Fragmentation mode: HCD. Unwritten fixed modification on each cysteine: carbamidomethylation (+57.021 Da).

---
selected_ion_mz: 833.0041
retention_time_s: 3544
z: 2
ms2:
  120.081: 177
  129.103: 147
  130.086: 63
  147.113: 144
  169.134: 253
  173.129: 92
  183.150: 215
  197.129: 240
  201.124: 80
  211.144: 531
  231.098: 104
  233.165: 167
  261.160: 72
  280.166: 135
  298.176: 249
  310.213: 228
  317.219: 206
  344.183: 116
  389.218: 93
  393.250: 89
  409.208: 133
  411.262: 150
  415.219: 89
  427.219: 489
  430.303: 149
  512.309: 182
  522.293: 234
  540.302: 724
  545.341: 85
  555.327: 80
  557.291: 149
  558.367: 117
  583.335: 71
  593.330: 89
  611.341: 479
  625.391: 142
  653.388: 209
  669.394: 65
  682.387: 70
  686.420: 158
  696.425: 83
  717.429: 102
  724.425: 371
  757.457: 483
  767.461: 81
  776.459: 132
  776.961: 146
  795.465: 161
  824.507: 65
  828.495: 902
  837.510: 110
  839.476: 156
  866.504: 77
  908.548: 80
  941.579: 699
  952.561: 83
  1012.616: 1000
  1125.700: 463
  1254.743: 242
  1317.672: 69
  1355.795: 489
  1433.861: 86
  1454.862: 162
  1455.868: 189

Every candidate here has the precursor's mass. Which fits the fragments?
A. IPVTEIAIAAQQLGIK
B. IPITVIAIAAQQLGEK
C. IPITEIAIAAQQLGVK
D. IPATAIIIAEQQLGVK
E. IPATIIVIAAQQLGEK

Candidate A.

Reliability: 99%
Annotation: y1-H2O (129.103) | y1-NH3 (130.086) | y1 (147.113) | int PV-CO (169.134) | int VT-CO (173.129) | a2 (183.150) | int PV (197.129) | int VT (201.124) | b2 (211.144) | int TE (231.098) | int PVT-H2O (280.166) | int PVT (298.176) | b3 (310.213) | y3 (317.219) | int TEI (344.183) | b4-H2O (393.250) | b4 (411.262) | int TEIA (415.219) | int PVTE (427.219) | y4 (430.303) | a5 (512.309) | b5-H2O (522.293) | b5 (540.302) | y5 (558.367) | int PVTEIA (611.341) | a6 (625.391) | b6 (653.388) | y6-NH3 (669.394) | y6 (686.420) | a7 (696.425) | b7 (724.425) | y7 (757.457) | y15-H2O++ (767.461) | y15++ (776.459) | y15++ M+1 (776.961) | y8 (828.495) | b8 (837.510) | b9 (908.548) | y9 (941.579) | y10 (1012.616) | y11 (1125.700) | y12 (1254.743) | y13 (1355.795) | y14 (1454.862) | y14 M+1 (1455.868)